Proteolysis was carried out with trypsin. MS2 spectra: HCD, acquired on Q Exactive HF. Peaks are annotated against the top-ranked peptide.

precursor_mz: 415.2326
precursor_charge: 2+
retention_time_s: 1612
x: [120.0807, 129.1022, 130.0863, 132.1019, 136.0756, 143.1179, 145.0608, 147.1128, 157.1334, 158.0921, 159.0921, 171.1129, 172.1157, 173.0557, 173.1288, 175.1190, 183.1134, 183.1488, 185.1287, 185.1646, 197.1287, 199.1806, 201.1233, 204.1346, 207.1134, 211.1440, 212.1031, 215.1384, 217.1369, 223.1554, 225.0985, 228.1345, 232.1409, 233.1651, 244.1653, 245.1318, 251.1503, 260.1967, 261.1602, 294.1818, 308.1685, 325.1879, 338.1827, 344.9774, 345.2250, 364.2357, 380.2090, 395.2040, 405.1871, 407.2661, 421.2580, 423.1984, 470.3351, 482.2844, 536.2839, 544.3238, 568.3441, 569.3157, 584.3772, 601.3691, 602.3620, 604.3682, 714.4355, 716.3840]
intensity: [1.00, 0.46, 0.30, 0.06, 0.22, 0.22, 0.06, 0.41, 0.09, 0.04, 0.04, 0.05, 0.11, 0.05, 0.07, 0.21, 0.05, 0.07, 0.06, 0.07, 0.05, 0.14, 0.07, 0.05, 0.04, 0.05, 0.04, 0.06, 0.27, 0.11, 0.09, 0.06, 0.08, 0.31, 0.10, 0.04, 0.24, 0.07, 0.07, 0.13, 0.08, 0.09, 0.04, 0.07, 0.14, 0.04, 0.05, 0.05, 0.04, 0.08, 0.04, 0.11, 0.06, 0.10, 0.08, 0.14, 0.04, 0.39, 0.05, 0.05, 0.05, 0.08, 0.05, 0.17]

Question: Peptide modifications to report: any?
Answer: Yes. On the peptide: deamidation on N1.

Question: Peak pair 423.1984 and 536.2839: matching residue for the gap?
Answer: The observed gap, 113.0855, agrees with the residue mass of leucine or isoleucine (L/I), 113.0841.

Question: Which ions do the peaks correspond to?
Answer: 120.08 (imm F), 129.10 (y1-H2O), 130.09 (y1-NH3), 145.06 (a2), 147.11 (y1), 173.06 (b2), 212.10 (b4++), 294.18 (y2), 364.24 (internal-IHL), 395.20 (a4), 405.19 (b4-H2O), 407.27 (y3), 421.26 (internal-GIHL), 423.20 (b4), 536.28 (b5), 544.32 (y4), 714.44 (y6)

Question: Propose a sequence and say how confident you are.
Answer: N[Deamidated]GIHLFK
Reliability: 0.99
Next best: -

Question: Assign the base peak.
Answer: The peak at m/z 120.0807 is imm F: the immonium ion of phenylalanine.

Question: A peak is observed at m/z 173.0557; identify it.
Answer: It is b2 at m/z 173.0557: the first 2 residues (NG), charge 1+.

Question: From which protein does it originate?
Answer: glucuronosyltransferase (UGT1A1, A0A8V0Y9N8), residues 491 to 497.

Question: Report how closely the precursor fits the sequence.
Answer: Compared with the calculated m/z (415.2320), the error amounts to +1.5 ppm.